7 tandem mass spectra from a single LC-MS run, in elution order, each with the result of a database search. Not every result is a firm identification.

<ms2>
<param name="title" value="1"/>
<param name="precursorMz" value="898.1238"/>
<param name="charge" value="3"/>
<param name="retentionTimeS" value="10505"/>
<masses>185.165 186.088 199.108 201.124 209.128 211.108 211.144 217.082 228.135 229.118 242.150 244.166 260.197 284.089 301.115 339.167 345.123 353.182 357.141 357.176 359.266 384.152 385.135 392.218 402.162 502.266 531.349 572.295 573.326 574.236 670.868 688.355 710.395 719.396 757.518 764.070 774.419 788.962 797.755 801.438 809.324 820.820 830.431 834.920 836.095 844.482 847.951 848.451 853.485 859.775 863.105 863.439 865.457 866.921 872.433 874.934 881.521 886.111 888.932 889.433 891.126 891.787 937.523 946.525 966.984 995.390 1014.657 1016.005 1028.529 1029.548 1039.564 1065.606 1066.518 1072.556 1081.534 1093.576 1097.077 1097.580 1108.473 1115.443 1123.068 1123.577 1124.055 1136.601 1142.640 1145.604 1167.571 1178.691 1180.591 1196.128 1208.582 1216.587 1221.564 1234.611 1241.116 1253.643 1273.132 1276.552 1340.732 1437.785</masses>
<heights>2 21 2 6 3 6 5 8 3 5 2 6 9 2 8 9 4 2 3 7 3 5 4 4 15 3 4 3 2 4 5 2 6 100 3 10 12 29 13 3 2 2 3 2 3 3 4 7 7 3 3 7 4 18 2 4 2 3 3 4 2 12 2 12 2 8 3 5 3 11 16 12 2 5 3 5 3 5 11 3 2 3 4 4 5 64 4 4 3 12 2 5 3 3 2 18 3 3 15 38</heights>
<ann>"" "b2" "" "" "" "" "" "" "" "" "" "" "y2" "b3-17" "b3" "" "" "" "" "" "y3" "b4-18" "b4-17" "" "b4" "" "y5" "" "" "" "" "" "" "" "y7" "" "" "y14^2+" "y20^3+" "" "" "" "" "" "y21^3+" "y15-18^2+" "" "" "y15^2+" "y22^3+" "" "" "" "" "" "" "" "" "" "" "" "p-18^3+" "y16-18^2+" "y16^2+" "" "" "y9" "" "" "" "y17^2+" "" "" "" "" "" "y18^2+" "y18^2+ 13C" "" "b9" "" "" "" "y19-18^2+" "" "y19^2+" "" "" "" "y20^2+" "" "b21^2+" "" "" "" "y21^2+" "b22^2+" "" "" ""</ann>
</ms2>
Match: NADTPDWWEPGRHDKELITAVLK selected as M+1 (prob. 99%)

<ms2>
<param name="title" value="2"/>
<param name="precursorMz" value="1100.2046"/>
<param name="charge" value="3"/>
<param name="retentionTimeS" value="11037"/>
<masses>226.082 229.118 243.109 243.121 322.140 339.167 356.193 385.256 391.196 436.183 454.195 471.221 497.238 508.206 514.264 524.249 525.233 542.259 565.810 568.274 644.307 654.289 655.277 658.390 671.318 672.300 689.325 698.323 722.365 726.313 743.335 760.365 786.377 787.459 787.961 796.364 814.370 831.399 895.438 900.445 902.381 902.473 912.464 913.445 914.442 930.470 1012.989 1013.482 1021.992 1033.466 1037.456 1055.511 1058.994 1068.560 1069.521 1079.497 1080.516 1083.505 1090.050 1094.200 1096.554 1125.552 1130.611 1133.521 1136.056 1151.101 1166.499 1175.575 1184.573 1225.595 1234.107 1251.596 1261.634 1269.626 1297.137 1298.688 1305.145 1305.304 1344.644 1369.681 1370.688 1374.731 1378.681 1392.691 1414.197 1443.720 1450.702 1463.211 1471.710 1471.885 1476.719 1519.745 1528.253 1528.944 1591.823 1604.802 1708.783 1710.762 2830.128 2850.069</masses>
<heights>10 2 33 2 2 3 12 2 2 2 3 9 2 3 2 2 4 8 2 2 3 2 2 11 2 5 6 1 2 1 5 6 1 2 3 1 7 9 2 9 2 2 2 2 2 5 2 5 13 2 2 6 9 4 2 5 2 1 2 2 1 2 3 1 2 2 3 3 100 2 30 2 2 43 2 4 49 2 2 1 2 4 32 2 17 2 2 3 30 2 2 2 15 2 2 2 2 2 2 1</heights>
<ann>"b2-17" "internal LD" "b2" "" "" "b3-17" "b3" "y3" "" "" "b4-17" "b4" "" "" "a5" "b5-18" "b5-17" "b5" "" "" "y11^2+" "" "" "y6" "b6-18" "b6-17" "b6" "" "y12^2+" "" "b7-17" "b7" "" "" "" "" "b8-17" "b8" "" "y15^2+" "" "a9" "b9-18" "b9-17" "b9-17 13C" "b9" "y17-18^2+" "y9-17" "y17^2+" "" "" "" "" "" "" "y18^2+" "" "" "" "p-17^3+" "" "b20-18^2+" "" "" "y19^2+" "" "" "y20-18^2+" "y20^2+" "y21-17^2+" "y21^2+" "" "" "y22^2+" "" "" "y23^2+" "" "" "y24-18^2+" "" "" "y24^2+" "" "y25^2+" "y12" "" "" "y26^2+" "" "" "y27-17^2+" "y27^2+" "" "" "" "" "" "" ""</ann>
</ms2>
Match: NQLDAFAAVPLDQDLQDREQQEDATTPLR selected as M+1 (prob. 99%)

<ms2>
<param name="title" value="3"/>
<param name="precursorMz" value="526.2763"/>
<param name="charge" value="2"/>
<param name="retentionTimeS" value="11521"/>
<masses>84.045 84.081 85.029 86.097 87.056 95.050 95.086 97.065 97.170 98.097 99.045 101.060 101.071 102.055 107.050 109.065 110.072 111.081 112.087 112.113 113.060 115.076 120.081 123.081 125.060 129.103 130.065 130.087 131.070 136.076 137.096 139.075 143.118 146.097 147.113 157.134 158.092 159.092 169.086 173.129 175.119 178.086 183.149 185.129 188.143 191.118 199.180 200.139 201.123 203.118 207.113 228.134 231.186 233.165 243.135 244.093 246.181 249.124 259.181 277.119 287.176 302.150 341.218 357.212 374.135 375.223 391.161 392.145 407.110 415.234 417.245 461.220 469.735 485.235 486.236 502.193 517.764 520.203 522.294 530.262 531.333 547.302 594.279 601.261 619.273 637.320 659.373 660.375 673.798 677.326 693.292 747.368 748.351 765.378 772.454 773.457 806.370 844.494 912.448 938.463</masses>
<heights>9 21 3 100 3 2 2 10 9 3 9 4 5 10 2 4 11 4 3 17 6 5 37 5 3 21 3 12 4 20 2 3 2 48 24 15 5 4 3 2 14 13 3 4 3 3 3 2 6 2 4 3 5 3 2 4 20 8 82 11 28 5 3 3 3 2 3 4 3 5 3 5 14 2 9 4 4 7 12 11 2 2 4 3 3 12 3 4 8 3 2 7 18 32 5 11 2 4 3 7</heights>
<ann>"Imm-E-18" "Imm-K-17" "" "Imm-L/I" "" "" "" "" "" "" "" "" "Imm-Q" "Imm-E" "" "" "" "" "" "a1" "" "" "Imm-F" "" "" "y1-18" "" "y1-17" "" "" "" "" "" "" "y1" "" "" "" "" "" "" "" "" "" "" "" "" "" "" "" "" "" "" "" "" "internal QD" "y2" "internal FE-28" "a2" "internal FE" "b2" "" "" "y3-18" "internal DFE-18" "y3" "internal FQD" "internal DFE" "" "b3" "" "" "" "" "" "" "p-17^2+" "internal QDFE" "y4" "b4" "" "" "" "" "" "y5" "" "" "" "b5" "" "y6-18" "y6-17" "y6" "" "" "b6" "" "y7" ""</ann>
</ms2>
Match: [Delta:H(2)C(2)]-IFQDFEVK (prob. 70%)

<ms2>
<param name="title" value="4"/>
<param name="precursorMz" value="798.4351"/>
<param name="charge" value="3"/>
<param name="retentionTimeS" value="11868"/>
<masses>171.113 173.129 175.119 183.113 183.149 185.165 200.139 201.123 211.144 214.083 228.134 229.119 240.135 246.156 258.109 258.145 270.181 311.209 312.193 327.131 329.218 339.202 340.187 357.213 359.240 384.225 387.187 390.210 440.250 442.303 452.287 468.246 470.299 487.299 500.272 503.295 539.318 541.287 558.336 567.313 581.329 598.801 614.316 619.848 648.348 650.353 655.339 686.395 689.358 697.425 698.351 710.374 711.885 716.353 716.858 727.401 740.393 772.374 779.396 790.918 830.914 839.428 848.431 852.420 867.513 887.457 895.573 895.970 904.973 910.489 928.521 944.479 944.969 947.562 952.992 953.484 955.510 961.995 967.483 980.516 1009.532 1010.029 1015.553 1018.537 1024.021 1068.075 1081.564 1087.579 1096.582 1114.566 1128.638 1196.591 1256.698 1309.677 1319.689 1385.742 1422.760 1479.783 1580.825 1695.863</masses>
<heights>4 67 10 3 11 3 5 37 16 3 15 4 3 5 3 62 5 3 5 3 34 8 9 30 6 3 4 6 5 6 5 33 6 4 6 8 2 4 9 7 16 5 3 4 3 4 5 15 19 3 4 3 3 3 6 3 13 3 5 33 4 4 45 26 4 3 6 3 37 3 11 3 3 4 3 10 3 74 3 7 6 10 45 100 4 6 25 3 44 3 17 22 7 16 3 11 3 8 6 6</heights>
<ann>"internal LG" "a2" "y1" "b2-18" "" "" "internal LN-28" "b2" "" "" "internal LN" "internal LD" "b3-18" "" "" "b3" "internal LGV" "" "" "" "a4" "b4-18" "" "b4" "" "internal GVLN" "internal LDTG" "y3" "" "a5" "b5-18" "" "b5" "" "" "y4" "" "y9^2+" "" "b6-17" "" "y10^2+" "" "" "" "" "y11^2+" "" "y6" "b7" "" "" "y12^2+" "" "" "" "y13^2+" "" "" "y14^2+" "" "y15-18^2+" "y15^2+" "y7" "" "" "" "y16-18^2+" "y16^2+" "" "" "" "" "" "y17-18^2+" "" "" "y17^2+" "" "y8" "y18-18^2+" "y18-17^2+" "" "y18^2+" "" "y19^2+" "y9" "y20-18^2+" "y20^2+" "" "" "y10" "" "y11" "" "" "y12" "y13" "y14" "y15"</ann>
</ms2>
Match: SLGVLNLDTGLLDTKYGEINTR selected as M+1 (prob. 90%)

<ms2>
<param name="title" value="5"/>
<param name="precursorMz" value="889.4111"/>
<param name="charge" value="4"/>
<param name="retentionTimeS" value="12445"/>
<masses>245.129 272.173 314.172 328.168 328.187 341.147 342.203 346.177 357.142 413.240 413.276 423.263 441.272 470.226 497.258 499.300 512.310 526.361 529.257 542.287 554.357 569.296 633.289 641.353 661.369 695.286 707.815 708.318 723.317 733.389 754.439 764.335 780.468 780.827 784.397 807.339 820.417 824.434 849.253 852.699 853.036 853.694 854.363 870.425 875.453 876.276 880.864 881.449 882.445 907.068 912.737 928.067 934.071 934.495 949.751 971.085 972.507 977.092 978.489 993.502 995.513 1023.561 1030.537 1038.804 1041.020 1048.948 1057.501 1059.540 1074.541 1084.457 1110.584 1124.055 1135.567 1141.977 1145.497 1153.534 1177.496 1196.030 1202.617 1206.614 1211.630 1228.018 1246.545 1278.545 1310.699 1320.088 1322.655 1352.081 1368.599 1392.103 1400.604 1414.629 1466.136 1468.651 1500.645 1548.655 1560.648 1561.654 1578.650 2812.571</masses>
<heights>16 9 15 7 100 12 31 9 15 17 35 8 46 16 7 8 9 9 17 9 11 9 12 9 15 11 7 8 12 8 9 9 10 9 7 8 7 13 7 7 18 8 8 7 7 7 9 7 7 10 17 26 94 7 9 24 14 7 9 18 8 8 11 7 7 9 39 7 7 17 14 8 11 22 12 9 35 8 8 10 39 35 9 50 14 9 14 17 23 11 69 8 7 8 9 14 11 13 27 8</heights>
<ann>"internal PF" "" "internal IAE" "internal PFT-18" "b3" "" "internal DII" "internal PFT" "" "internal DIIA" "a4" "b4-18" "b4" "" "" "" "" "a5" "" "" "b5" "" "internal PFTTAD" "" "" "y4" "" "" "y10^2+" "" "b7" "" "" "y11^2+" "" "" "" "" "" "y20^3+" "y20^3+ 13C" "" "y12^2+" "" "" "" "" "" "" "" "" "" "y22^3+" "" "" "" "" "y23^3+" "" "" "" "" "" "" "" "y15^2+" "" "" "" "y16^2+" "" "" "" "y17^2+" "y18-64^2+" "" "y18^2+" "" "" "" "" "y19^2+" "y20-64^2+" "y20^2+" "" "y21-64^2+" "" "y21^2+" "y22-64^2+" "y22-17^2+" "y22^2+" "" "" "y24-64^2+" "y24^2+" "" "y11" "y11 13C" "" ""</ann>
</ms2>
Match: LVDIIAEPFTTADAM[Oxidation]ELFDKQENNHYC[Nethylmaleimide]ER selected as M+1 (prob. 99%)

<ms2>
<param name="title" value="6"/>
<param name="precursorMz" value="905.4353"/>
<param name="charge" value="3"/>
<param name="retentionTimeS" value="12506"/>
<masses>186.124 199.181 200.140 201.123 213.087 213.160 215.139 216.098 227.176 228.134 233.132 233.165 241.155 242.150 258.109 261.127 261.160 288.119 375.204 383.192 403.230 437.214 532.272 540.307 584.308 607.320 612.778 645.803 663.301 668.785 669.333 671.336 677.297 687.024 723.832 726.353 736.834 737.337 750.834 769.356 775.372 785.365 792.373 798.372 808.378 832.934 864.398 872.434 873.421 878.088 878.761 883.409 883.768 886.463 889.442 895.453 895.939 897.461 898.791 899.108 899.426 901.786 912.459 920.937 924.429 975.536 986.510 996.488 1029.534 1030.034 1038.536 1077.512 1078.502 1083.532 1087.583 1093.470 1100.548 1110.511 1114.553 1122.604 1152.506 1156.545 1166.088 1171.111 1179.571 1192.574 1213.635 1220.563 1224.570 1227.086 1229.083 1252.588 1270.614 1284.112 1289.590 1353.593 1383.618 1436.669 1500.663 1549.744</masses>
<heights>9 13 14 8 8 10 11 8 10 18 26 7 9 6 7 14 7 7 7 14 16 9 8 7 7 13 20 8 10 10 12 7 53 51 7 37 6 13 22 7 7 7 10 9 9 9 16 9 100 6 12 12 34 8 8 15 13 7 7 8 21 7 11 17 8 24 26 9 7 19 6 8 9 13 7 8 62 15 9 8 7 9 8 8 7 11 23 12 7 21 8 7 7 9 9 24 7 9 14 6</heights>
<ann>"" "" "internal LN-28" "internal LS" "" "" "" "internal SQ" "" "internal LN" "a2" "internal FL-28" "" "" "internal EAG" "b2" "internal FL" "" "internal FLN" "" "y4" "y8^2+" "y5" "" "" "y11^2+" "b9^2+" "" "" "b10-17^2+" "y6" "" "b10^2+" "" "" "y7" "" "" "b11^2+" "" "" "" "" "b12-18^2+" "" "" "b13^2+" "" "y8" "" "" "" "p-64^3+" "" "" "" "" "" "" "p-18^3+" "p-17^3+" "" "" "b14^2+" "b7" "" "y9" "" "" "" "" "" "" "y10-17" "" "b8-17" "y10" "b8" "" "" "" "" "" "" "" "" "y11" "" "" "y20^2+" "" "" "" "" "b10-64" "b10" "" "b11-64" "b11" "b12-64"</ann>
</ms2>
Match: M[Oxidation]LSQYREWNEFLNIFGHEAGQK selected as M+1 (prob. 99%)

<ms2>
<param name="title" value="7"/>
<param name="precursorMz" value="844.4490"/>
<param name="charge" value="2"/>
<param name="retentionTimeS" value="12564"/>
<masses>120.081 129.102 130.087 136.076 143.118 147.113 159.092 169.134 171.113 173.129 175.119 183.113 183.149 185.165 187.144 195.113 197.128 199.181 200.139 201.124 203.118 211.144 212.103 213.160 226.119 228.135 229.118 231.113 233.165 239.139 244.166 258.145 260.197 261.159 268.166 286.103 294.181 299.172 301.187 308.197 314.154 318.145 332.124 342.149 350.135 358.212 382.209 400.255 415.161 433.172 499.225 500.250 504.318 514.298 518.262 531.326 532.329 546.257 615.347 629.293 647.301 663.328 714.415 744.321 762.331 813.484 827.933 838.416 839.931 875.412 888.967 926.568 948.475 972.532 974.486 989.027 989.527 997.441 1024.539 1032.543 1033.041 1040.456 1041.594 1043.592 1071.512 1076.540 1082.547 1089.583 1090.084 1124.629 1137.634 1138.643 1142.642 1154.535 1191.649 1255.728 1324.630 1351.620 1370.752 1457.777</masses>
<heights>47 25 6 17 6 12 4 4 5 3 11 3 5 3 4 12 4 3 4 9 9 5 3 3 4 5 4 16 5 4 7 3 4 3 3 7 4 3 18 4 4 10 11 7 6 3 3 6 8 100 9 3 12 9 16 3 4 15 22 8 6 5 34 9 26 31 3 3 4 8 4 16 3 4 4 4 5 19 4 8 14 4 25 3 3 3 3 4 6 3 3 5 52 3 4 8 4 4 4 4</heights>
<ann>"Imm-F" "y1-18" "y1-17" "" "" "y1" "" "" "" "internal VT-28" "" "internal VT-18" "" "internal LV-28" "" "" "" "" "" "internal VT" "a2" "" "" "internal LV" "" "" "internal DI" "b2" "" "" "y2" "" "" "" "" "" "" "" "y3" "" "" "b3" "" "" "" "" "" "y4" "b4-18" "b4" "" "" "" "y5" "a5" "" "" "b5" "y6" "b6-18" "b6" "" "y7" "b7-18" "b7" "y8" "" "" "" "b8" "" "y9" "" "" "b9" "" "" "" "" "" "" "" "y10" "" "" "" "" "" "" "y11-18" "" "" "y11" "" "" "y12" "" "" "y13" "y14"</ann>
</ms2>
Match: [Delta:H(2)C(2)]-FGSDITDLVVTNVGPK (prob. 90%)

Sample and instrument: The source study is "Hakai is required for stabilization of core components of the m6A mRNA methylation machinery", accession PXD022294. Sample origin: Drosophila melanogaster. Sample details: strain: S2R+; material: cells; genotype: control knockdown (lacZ dsRNA). The enzyme used for digestion was trypsin. The instrument was Q Exactive Plus, and the fragmentation method was HCD.